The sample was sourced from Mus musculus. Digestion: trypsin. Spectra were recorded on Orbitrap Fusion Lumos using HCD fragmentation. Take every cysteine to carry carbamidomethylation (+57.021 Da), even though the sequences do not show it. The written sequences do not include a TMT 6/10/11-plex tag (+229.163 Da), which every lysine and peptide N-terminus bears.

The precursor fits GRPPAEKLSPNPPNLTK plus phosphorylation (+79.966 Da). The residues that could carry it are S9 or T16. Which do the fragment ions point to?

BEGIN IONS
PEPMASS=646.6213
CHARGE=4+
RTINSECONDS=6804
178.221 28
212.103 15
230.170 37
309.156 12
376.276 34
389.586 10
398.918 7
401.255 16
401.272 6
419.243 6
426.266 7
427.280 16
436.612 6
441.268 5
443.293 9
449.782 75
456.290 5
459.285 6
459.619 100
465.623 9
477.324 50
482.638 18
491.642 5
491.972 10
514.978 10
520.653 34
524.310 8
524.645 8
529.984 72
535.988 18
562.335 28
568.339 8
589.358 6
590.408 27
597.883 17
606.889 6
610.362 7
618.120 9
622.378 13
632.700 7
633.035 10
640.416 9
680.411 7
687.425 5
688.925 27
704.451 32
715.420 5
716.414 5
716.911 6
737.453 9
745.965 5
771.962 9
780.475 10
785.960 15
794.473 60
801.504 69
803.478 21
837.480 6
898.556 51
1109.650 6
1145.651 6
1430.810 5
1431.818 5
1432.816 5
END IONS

Judged by y6^2 at 449.782, y5 at 801.504 and y6 at 898.556, the fit is to S9 and not to T16. The peptide is GRPPAEKLS(+79.97)PNPPNLTK, with the modification on S9.

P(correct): 0.99
Peaks accounted for: 212.10: int PN | 230.17: cleaved tag | 309.16: int PNP | 376.28: y1 | 398.92: b7^3 | 401.26: y5^2 | 419.24: b6^2 | 426.27: b2-17 | 436.61: b8^3 | 441.27: y6-17^2 | 443.29: b2 | 449.78: y6^2 | 477.32: y2 | 589.36: b7-17^2 | 590.41: y3 | 687.43: y4-17 | 688.93: b9-98^2 | 704.45: y4 | 737.45: b10-98^2 | 794.47: b11-98^2 | 801.50: y5 | 837.48: b6 | 898.56: y6 | 1109.65: y8